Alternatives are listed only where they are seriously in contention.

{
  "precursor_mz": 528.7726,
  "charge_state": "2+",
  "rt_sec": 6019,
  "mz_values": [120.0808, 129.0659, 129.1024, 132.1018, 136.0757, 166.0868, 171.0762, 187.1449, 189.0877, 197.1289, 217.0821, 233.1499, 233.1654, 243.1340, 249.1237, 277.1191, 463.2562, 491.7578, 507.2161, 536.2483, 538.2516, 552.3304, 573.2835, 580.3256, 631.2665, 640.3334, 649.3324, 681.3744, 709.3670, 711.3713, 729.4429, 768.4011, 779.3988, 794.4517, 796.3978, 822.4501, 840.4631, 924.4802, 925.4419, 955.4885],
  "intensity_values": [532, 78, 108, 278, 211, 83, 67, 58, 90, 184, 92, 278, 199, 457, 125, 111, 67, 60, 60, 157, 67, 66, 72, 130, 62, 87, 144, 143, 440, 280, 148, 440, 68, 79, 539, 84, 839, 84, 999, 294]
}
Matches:
  TDYRIFEL (prob. 99%)
Modified residues: none
Chemical formula: C49H73N11O15
Calculated monoisotopic mass: 1055.5288 Da
Error: +1.8 ppm
Matched intensity: 66%
Cleavages seen: 6 of 7
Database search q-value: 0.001
Protein: LIM domain-binding protein 1 (LDB1, Q86U70)
Precursor neutral mass: 1055.531 Da
Order taken from the database: Y3-R4
Peak assignments: 120.0808 (imm F); 132.1018 (y1+); 136.0757 (imm Y); 189.0877 (a2+); 217.0821 (b2+); 243.1340 (y2-H2O+); 249.1237 (internal FE-CO); 277.1191 (internal FE); 536.2483 (b4+); 580.3256 (internal YRIF); 649.3324 (b5+); 768.4011 (a6+); 796.3978 (b6+); 822.4501 (y6-H2O+); 840.4631 (y6+); 925.4419 (b7+); 955.4885 (y7+)

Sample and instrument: Species sampled: Homo sapiens. Sample details: material: primary tumor tissue (large intestine); clinical group: colorectal adenocarcinoma; extract: HLA class I peptides (W6/32 immunoprecipitation). A protease was not used on the sample before the peptides were measured. Tandem mass spectra were obtained on Orbitrap Ascend.